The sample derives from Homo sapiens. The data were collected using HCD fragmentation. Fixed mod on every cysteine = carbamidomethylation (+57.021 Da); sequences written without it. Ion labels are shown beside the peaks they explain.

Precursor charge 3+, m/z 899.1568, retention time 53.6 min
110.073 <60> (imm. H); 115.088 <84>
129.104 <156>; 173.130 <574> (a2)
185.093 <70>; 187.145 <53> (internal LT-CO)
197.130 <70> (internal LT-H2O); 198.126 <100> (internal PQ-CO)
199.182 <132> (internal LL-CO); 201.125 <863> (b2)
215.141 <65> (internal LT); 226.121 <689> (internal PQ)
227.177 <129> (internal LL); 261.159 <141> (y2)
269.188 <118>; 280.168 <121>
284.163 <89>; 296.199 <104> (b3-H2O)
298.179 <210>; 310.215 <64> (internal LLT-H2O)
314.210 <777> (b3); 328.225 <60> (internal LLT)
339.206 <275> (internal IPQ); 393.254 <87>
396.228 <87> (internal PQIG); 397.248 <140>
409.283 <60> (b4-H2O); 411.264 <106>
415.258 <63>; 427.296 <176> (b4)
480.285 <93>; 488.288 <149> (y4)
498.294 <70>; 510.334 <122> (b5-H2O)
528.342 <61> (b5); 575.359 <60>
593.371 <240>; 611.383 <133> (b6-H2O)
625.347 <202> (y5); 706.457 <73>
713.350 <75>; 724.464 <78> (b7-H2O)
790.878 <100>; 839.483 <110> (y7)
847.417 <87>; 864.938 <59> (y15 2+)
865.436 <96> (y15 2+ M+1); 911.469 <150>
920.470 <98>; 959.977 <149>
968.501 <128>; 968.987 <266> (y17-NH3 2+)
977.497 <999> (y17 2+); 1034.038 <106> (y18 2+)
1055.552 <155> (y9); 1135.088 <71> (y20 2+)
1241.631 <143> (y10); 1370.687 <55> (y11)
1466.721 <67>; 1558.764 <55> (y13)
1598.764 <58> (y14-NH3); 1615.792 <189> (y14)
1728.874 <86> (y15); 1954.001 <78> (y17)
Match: SLLLTTIPQIGSTEWSETLHNLKN
Confidence: near certain
Mods: none
Monoisotopic mass: 2694.4228 Da
Error: +9.5 ppm
Bonds covered: 16 of 23
Protein's organism: Homo sapiens
Order taken from the database: S1-L2, P8-Q9, S12-T13, S16-E17, T18-L19, N21-L22, K23-N24